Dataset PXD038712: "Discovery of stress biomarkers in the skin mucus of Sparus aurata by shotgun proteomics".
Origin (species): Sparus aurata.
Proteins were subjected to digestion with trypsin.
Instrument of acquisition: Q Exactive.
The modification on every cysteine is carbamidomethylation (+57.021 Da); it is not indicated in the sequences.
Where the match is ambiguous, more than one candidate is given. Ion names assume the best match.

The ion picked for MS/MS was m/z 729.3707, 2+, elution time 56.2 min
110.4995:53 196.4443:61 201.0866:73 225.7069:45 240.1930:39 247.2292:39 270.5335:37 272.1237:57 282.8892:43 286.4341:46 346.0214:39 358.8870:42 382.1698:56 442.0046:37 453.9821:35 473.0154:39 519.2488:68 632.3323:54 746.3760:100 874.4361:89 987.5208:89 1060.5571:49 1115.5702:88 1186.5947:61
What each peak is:
ion	m/z
y5	519.2488
y6	632.3323
y7	746.3760
y8	874.4361
y9	987.5208
y11	1115.5702
y12	1186.5947
b2	201.0866
b3	272.1237
b5-18	382.1698
Suggested sequence: EAAAGALQNITAGDR [almost certain, 99%]
Modifications: none; Elemental formula: C59H100N20O23; Theoretical neutral mass: 1456.7270 Da; Error: -0.1 ppm; Share of listed intensity explained: 55%; Bond coverage: 8 of 14; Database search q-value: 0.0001; Protein: Plakophilin 3a (PKP3, A0A671U3G5); Location: 675-689; Taxon: Sparus aurata; Neutral mass: 1456.727 Da; Residues the ladder does not order: E1-A2, G5-A6, T11-R15